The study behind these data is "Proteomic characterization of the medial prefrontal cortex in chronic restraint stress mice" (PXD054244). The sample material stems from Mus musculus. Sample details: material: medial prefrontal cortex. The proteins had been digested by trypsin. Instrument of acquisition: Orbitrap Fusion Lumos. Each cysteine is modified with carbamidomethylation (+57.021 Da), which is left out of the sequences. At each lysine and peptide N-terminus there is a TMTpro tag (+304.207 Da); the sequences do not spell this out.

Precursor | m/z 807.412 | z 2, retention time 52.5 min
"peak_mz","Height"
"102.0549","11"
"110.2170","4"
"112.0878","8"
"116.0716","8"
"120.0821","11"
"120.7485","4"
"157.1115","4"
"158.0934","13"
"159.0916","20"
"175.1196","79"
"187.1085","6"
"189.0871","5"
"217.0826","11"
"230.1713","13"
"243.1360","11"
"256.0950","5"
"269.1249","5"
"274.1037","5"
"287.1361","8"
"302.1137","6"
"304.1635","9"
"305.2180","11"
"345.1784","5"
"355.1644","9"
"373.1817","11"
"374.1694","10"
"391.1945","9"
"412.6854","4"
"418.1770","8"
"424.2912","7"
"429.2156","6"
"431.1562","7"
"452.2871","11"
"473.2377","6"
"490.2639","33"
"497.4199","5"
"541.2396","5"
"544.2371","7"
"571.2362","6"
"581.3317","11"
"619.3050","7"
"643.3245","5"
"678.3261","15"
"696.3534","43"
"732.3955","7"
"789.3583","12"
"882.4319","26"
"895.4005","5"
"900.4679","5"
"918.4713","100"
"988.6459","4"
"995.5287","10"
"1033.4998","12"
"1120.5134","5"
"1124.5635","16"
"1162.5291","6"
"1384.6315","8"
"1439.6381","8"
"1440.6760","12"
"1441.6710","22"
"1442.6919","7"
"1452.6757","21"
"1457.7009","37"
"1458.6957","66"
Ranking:
1. FEDWLEVSER - very strong, 99%
Chemical formula: C67[13C]7H109N15[15N]2O23
Theoretical neutral mass: 1612.8058 Da
Matched intensity: 63%
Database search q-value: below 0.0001
Protein match: Nesprin-1 (Syne1, Q6ZWR6)
Taxon: Mus musculus
Residues whose order the peaks leave open: none
Marked peaks:
y1 175.1196
y2 304.1635
y3 391.1945
y4 490.2639
y5 619.3050
y6 732.3955
y7 918.4713
y8 1033.4998
y9 1162.5291
b1 452.2871
b2 581.3317
b3 696.3534
b4 882.4319
b5 995.5287
b6 1124.5635
y1-NH3 158.0934
y2-NH3 287.1361
y3-H2O 373.1817
y3-NH3 374.1694
y4-NH3 473.2377
y7-H2O 900.4679
a1 424.2912
internal VS 187.1085
internal SE-CO 189.0871
internal SE 217.0826
internal LE 243.1360
internal DW 302.1137
internal WLE 429.2156
internal EDW 431.1562
imm. E 102.0549
imm. R-NH3 112.0878
imm. F 120.0821
imm. W 159.0916
tag ion 305.2180